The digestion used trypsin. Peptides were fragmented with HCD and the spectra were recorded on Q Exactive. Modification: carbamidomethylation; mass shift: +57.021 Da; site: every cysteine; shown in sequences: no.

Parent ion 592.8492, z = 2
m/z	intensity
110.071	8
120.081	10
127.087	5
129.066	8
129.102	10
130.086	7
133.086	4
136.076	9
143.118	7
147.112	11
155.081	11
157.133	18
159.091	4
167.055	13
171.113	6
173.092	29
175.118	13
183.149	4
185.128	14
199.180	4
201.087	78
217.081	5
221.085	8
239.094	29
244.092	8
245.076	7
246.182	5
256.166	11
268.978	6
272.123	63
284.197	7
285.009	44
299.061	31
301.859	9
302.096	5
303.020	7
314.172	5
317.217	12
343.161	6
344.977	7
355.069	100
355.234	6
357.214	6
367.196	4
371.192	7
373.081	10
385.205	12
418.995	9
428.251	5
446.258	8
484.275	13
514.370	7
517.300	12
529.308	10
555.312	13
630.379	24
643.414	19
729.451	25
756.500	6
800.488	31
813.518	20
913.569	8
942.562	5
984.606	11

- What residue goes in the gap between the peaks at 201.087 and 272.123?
  Between the peaks lies a gap of 71.036, matching alanine (A), for which the residue mass is 71.037.

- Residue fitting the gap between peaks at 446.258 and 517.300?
  The residue matching the gap of 71.042 is alanine (A), residue mass 71.037.

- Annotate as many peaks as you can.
  - 201.087: b2
- 272.123: b3
- 800.488: y8
- 173.092: a2
- 729.451: y7
- 630.379: y6
- 555.312: b6
- 317.217: y3
- 385.205: b4
- 517.300: y5
- 147.112: y1
- 256.166: internal ALA
- 984.606: y10
- 129.102: y1-H2O
- 913.569: y9
- 446.258: y4
- 371.192: internal AEAV
- 130.086: y1-NH3
- 284.197: internal LAV
- 357.214: a4
- 355.234: internal ALAV
- 246.182: y2
- 428.251: y4-H2O
- 314.172: internal EAL
- 367.196: b4-H2O

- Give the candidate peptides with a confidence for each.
  - AEALAVIAEAVK, secure

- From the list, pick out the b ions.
  b2, b3, b4 and b6.

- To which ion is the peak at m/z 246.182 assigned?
  At m/z 246.182 the ion is y2, which denotes the last 2 residues (VK), charge 1+.

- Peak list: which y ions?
  y1, y2, y3, y4, y5, y6, y7, y8, y9 and y10.